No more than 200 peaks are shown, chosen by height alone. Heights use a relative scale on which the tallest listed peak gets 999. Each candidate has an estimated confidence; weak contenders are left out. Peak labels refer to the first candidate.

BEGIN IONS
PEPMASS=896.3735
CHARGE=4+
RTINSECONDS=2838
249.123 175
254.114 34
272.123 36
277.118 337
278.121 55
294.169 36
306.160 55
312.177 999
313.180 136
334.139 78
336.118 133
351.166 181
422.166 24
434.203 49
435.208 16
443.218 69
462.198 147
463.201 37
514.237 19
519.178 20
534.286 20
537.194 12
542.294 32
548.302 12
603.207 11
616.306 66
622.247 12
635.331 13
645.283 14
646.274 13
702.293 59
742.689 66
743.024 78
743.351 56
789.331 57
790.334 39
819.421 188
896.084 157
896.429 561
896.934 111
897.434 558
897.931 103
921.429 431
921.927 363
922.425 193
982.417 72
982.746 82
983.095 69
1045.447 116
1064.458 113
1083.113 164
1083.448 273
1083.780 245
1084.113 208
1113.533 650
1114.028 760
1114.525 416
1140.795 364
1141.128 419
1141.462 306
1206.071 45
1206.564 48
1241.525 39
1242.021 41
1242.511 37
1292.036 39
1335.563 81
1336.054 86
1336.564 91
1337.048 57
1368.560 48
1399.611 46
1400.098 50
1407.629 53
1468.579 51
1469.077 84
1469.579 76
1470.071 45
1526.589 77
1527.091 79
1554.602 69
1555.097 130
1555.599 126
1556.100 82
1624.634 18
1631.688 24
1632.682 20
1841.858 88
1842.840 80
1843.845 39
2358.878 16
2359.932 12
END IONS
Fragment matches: 306.160 -> y2+, 443.218 -> y3+, 542.294 -> y4+, 462.198 -> y8-NH3++, 1631.688 -> y15-NH3+, 1632.682 -> y15-NH3+ isotope
First choice: DLNYCFSGM(+15.99)SDHRYGDGGSTFQSTTGHCVHMR, 0.60
Measured neutral mass: 3581.465 Da
Likely co-fragmented peptide: FEGQPSSLPLENETDSHPSSSNTVK (3+), giving 277.118 -> b2+, 334.139 -> b3+, 548.302 -> y5+, 635.331 -> y6+, 819.421 -> y8+, 1841.858 -> y17+

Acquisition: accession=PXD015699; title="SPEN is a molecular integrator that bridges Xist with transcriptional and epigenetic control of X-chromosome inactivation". Sample from Mus musculus. Sample conditions: material: nuclear extract; extract: GFP-trap immunoprecipitate. Peptides were produced with trypsin as the protease. Instrument: Q Exactive HF-X (fragmentation by HCD).